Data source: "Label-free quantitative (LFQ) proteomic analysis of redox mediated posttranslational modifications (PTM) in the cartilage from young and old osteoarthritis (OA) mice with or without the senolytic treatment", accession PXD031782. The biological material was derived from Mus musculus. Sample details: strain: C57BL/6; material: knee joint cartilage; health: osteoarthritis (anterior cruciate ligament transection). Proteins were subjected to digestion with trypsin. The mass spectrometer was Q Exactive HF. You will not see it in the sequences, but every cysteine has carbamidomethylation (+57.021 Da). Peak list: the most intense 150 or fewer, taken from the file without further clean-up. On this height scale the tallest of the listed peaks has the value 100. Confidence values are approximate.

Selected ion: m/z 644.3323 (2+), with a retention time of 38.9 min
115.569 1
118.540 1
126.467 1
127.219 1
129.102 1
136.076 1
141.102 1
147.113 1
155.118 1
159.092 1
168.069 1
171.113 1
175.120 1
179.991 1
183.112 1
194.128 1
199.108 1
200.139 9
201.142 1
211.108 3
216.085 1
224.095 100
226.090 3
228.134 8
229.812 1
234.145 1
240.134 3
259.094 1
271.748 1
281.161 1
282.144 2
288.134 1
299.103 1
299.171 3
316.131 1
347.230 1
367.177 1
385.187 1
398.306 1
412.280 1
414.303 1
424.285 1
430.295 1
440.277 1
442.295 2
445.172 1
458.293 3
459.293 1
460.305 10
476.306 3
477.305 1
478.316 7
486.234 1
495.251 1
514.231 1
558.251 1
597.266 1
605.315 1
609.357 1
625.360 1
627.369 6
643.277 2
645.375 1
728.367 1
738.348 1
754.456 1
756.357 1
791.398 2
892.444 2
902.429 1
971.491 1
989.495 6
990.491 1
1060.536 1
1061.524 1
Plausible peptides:
#1 NLAPTWEELSK (near certain)
Elemental formula: C58H90N14O19 | Share of listed intensity explained: 21% | Bonds covered: 8 of 10 | Residues whose order the peaks leave open: N1-L2
Assignments: y1-H2O 129.102; y1 147.113; Imm-W 159.092; a2 200.139; a2 isotope 201.142; b2-NH3 211.108; b2 228.134; y2 234.145; b3-H2O 281.161; b3-NH3 282.144; b3 299.171; y3 347.230; y8++ 495.251; y5 605.315; y6 791.398; y7 892.444; y8-H2O 971.491; y8 989.495; y8 isotope 990.491; y9 1060.536